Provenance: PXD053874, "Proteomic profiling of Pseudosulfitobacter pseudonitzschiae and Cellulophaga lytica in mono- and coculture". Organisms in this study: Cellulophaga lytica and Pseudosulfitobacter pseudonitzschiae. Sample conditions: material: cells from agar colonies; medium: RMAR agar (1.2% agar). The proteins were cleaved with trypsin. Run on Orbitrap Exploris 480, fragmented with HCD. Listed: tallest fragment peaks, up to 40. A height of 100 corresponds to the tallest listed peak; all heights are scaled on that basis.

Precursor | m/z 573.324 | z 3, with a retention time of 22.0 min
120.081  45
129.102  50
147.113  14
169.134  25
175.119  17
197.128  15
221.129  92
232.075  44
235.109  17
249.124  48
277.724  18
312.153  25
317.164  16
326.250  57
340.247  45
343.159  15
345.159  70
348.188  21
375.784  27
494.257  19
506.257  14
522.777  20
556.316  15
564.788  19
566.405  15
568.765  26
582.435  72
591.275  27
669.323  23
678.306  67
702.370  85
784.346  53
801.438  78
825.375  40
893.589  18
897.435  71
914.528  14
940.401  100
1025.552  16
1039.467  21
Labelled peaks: 147.11 -> y1+ +K, 348.19 -> y3+ +SN, 591.28 -> y5+ +DQ, 678.31 -> y6+ +S, 825.38 -> y7+ +F, 940.40 -> y8+ +D, 1039.47 -> y9+ +V, 568.77 -> y10++ +P, 129.10 -> b2++ +KK, 582.44 -> b5+ +IIV, 340.25 -> b6++ +P, 893.59 -> b8+ +VD, 312.15 -> int(PVD), 120.08 -> immonium F
Plausible peptides:
1. KKIIVPVDFSDQSNK - 99%
PTMs: none
Calculated mass: 1716.9410 Da
Intensity explained: 39%
Backbone bonds with an ion: 9 of 14
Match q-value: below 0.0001
Protein: UspA domain-containing protein (Celly_2212, F0RFQ8)
Position in protein: 2-16
Protein's organism: Cellulophaga lytica
Stretches of unproven order: I3-V5, D11-Q12, S13-N14